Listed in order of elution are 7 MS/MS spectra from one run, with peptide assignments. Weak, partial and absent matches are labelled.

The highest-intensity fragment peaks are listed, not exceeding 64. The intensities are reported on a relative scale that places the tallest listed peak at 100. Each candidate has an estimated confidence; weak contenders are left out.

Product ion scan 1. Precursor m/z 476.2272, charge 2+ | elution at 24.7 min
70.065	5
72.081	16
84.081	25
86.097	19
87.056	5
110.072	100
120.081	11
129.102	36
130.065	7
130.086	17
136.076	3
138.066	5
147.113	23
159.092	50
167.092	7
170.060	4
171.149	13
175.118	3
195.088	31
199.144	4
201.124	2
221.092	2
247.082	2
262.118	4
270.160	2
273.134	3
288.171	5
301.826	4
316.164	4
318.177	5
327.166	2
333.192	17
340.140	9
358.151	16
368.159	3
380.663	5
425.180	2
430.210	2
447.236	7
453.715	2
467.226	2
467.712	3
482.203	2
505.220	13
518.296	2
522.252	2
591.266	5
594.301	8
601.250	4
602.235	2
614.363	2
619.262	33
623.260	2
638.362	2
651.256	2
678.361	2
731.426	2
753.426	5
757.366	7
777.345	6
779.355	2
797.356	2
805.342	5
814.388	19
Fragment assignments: y1 +K at 147.113 | y2 +W at 333.192 | y3 +N at 447.236 | y4 +F at 594.301 | y5 +Y at 757.366 | y6 +G at 814.388 | b2 +HG at 195.088 | b3 +Y at 358.151 | b4 +F at 505.220 | b5 +N at 619.262 | b6 +W at 805.342 | y1-18 at 129.102 | y1-17 at 130.086 | y2-17 at 316.164 | y3-17 at 430.210 | y6-17 at 797.356 | b3-18 at 340.140 | b5-18 at 601.250 | b5-17 at 602.235 | a2 at 167.092 | a5 at 591.266 | a6 at 777.345 | precursor-18(2+) at 467.226 | precursor-17(2+) at 467.712 | internal-GY at 221.092 | internal-FN at 262.118 | internal-GYF at 368.159 | internal-YFN at 425.180 | internal-GYFN at 482.203 | Imm-K-17 at 84.081 | Imm-N at 87.056 | Imm-H at 110.072 | Imm-F at 120.081 | Imm-Y at 136.076 | Imm-W at 159.092
Proposed peptide: HGYFNWK
Confidence in the match: 0.99
Formula: C47H58N12O10 | Precursor error: -0.0 ppm | Backbone bonds with an ion: 6 of 6 | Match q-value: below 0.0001 | Source protein: Methyltransferase (SMACR_05314, A0A8S8ZY20) | Position in protein: 373-379 | Specificity: one end was not made by the enzyme | Order not fixed by the main ion series: none

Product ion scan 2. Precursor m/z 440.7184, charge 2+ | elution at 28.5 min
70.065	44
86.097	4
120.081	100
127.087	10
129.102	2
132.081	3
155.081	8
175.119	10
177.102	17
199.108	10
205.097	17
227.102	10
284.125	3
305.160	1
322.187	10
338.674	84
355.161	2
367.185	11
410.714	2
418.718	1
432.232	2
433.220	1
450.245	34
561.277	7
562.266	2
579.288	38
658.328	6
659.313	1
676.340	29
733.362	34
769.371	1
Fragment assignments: y1 +R at 175.119 | y2 +F at 322.187 | y3 +Q at 450.245 | y4 +E at 579.288 | y5 +P at 676.340 | y5(2+) at 338.674 | y6 +G at 733.362 | y6(2+) at 367.185 | b2 +FG at 205.097 | y2-17 at 305.160 | y3-18 at 432.232 | y3-17 at 433.220 | y4-18 at 561.277 | y4-17 at 562.266 | y5-18 at 658.328 | y5-17 at 659.313 | a2 at 177.102 | internal-GP-28 at 127.087 | internal-GP at 155.081 | internal-PE-28 at 199.108 | internal-PE at 227.102 | internal-GPE at 284.125 | internal-PEQ at 355.161 | Imm-P at 70.065 | Imm-F at 120.081
Proposed peptide: FGPEQFR
Confidence in the match: 0.99
Formula: C41H57N11O11 | Precursor error: -1.9 ppm | Backbone bonds with an ion: 6 of 6 | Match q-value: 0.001 | Source protein: Glutathione reductase (SMACR_04094, A0A8S8ZM05) | Position in protein: 375-381 | Specificity: one end was not made by the enzyme | Order not fixed by the main ion series: none

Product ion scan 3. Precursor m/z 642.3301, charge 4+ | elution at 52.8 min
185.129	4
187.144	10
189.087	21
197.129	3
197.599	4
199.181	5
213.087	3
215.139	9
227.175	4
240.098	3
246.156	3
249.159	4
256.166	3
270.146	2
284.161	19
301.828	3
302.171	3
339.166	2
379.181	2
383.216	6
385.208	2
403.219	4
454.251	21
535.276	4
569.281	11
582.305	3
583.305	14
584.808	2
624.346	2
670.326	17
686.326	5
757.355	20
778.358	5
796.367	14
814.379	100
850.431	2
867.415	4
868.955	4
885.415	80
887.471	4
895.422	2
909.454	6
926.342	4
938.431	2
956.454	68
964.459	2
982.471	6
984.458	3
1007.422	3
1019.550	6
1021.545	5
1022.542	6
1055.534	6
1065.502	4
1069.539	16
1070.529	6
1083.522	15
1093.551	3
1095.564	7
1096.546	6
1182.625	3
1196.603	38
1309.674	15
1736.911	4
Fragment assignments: y2 +AR at 246.156 | y3 +H at 383.216 | y4 +A at 454.251 | y5 +D at 569.281 | y6 +T at 670.326 | y7 +S at 757.355 | y7(2+) at 379.181 | y8 +G at 814.379 | y9 +A at 885.415 | y10 +A at 956.454 | y11 +L at 1069.539 | y11(2+) at 535.276 | y12 +L at 1182.625 | b2 +ST at 189.087 | b3 +I at 302.171 | b4 +T at 403.219 | b8 at 850.431 | b24(2+) at 1196.603 | y8-18 at 796.367 | y9-18 at 867.415 | y12-17(2+) at 583.305 | b3-18 at 284.161 | b4-18 at 385.208 | internal-LA at 185.129 | internal-TI-28 at 187.144 | internal-TI-18 at 197.129 | internal-LL-28 at 199.181 | internal-TI at 215.139 | internal-LL at 227.175 | internal-LAA at 256.166
Proposed peptide: STITSVAW[Trp->Kynurenin]HPNSVLLAAGSTDAHAR
Confidence in the match: 0.85
Formula: C110H176N34O37 | Precursor error: -0.9 ppm | Backbone bonds with an ion: 16 of 24 | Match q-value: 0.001 | Source protein: Actin-related protein 2/3 complex subunit (SMACR_04839, A0A8S8ZTJ1) | Position in protein: 145-169 | Order not fixed by the main ion series: S1-T2, S5-W8, H9-V13

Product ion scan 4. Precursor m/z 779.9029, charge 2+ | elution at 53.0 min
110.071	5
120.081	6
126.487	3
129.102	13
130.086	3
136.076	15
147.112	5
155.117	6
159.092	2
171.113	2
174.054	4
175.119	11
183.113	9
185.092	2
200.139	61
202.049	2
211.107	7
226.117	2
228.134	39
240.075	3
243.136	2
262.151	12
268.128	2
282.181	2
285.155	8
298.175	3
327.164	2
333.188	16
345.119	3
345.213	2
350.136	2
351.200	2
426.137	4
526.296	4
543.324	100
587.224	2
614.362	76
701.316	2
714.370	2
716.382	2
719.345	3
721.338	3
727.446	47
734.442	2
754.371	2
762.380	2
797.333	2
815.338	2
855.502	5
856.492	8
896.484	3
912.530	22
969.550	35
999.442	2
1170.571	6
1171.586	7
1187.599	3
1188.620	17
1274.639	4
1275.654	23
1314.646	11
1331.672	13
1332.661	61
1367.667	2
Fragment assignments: y1 +R at 175.119 | y2 +S at 262.151 | y3 +A at 333.188 | y5 +PI at 543.324 | y6 +A at 614.362 | y7 +I at 727.446 | y8 +Q at 855.502 | y9 +G at 912.530 | y10 +G at 969.550 | y12 +SW[Dioxidation] at 1274.639 | y13 +G at 1331.672 | b2 +NL at 228.134 | b3 +G at 285.155 | y5-17 at 526.296 | y13-17 at 1314.646 | y14-17(2+) at 714.370 | b2-17 at 211.107 | b3-17 at 268.128 | b8-17 at 815.338 | b10-17 at 999.442 | b14-17 at 1367.667 | a2 at 200.139 | internal-LG at 171.113 | internal-IAP at 282.181 | Imm-W at 159.092
Proposed peptide: NLGSW[Dioxidation]GGQIAPIASR
Confidence in the match: 0.90
Formula: C67H107N21O22 | Precursor error: +0.8 ppm | Backbone bonds with an ion: 11 of 14 | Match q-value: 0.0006 | Source protein: BAR domain-containing protein (SMACR_12585, A0A8S9A0N5) | Position in protein: 10-24 | Order not fixed by the main ion series: N1-L2, S4-W5, P11-I12

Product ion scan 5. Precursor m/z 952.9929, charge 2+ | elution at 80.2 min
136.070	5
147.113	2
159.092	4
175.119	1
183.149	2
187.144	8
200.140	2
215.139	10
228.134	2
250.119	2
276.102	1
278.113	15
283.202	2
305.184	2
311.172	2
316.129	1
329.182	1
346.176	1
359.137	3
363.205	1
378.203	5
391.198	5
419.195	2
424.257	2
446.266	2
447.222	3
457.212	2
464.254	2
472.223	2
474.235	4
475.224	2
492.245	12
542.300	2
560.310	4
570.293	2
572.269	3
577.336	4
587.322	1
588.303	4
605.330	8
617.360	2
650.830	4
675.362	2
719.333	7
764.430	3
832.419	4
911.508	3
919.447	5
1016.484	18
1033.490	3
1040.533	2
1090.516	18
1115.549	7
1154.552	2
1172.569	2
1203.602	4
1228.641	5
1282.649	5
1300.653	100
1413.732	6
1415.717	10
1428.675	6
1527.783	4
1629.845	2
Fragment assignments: y1 +K at 147.113 | y6 at 572.269 | y7 +F at 719.333 | y8 +L at 832.419 | y9 +S at 919.447 | y10 +N at 1033.490 | y11 +G at 1090.516 | y12 +I at 1203.602 | y13 +P at 1300.653 | y13(2+) at 650.830 | y14 +I at 1413.732 | y15 +N at 1527.783 | b2 +TL at 215.139 | b3 +Y at 378.203 | b4 +N at 492.245 | b5 +I at 605.330 | y2-18 at 200.140 | y4-17 at 329.182 | y13-18 at 1282.649 | b4-18 at 474.235 | b4-17 at 475.224 | b5-18 at 587.322 | b5-17 at 588.303 | a2 at 187.144 | a4 at 464.254 | a5 at 577.336 | internal-NI at 228.134 | internal-YN-28 at 250.119 | internal-YN at 278.113 | internal-LYN at 391.198
Proposed peptide: TLYNIPIGNSLFD[Dehydrated]EAGAK
Confidence in the match: 0.75
Close rivals: TLYNIPIGNSLFDE[Dehydrated]AGAK 0.05
The peaks do not settle the modification site.

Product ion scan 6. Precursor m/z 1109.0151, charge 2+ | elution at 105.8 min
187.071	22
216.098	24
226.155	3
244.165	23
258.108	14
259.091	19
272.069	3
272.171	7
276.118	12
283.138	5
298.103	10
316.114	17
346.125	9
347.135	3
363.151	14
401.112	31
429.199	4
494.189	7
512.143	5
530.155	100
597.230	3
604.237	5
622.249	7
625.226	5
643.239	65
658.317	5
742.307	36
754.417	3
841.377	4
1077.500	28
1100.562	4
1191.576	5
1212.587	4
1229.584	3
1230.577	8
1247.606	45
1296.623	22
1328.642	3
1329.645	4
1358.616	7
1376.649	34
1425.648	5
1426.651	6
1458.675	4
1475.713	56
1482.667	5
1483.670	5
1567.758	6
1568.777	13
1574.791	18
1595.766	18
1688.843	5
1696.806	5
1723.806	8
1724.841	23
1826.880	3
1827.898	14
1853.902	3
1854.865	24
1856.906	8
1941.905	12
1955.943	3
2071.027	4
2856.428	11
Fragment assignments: y2 +QE at 276.118 | y3 +S at 363.151 | y4 +M at 494.189 | y5 +Q at 622.249 | y9 at 1077.500 | y11 +GL at 1247.606 | y12 +E at 1376.649 | y13 +V at 1475.713 | y14 +V at 1574.791 | b3 +C[Pyro-carbamidomethyl]AG at 272.069 | b4 +E at 401.112 | b5 +E at 530.155 | b6 +L at 643.239 | b7 +V at 742.307 | b8 +V at 841.377 | b12 at 1296.623 | b13 +E at 1425.648 | b15 +GI at 1595.766 | b16 +Q at 1723.806 | b17 +M at 1854.865 | b18 +S at 1941.905 | y2-18 at 258.108 | y2-17 at 259.091 | y3-17 at 346.125 | y5-18 at 604.237 | y11-18 at 1229.584 | y11-17 at 1230.577 | y13-17 at 1458.675 | b5-18 at 512.143 | b6-18 at 625.226 | a17 at 1826.880 | internal-GE at 187.071 | internal-SQ at 216.098 | internal-GEE-18 at 298.103 | internal-GEE at 316.114 | internal-QMS at 347.135 | internal-GEEL at 429.199 | b13 13C at 1426.651
Proposed peptide: C[Pyro-carbamidomethyl]AGEELVVEGLREGIQMSQE
Confidence in the match: 0.70

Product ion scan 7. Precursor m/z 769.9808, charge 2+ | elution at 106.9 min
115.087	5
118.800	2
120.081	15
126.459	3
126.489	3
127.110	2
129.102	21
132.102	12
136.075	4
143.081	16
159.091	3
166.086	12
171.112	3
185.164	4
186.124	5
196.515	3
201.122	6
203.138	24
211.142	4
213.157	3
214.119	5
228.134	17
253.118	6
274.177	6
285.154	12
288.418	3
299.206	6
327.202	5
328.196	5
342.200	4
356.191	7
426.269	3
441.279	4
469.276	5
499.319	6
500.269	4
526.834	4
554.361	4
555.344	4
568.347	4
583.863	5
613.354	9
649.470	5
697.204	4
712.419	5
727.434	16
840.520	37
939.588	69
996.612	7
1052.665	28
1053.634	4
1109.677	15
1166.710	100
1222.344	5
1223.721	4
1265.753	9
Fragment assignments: y1 +L at 132.102 | y2 +A at 203.138 | y3 +A at 274.177 | b5 at 499.319 | b7 +DL at 727.434 | b8 +I at 840.520 | b9 +V at 939.588 | b10 +L at 1052.665 | b10(2+) at 526.834 | b11 +G at 1109.677 | b11(2+) at 555.344 | b12 +G at 1166.710 | b12(2+) at 583.863 | b2-17 at 211.142 | internal-AA-28 at 115.087 | internal-AA at 143.081 | internal-LG at 171.112 | internal-IV-28 at 185.164 | internal-SL at 201.122 | internal-IV at 213.157 | internal-GGV at 214.119 | internal-LGG at 228.134 | internal-GGVA at 285.154 | internal-VLGG at 327.202 | internal-DLI at 342.200
Proposed peptide: KVSLADLIVLGGVAAL
Confidence in the match: 0.99
Formula: C71H127N17O20 | Precursor error: +1.8 ppm | Backbone bonds with an ion: 10 of 15 | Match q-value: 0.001 | Source protein: Catalase-peroxidase (katG, A0A8S8ZXI8) | Position in protein: 506-521 | Specificity: one end was not made by the enzyme | Order not fixed by the main ion series: K1-A5, D6-L7

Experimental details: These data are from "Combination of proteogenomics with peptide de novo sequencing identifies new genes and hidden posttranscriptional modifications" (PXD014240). The sample is from Sordaria macrospora. Experimental condition: strain: R19027 (wild type); genotype: wild type; genome: PRJNA391581; material: mycelium; time: 7 days; medium: BMM liquid medium; method: trypsin digestion, pH 8. Cleaved with trypsin.